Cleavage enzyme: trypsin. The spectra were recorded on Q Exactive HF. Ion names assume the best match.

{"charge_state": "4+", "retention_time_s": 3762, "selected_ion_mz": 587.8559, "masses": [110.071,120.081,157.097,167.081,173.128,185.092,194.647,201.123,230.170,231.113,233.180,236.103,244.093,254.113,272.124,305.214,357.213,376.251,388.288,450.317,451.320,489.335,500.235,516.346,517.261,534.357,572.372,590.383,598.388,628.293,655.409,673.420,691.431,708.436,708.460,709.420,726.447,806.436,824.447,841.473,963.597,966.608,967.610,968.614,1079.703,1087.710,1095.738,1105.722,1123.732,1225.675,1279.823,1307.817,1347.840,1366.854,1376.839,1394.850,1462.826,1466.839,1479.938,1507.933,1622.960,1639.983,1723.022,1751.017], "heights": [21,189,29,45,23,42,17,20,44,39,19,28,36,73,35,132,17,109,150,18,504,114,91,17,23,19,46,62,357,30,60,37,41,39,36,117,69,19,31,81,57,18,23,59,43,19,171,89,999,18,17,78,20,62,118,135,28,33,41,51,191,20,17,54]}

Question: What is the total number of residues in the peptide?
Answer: 13 residues long.

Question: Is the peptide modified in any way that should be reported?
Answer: Yes. To be listed: a TMTpro tag on the N-terminus, a TMTpro tag on K5 and a TMTpro tag on K13.

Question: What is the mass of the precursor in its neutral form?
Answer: 2347.394 Da, obtained as 4 × (m/z − 1.00728).

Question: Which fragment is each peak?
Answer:
y1	451.320
y2	598.388
y3	726.447
y4	841.473
y8	1225.675
b1	376.251
b2	489.335
b3	590.383
b4	691.431
b5	1123.732
b7	1307.817
b8	1394.850
b9	1507.933
b10	1622.960
b11	1751.017
y3-18	708.436
y3-17	709.420
y4-17	824.447
b3-18	572.372
b4-18	673.420
b5-18	1105.722
b8-18	1376.839
a5	1095.738
a7	1279.823
a8	1366.854
a9	1479.938
a11	1723.022
PS-28 internal	157.097
PS-18 internal	167.081
SL-28 internal	173.128
PS internal	185.092
SL internal	201.123
DQ internal	244.093
PSS-18 internal	254.113
PSS internal	272.124
PSSLD internal	500.235
TK(+304.21)-18 internal	516.346
TK(+304.21) internal	534.357
PSSLDQ internal	628.293
immonium F	120.081
intact tag	305.214

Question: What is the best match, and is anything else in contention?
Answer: (+304.21)-ALTTK(+304.21)PSSLDQFK(+304.21)
Posterior probability: 99%
Close rivals: none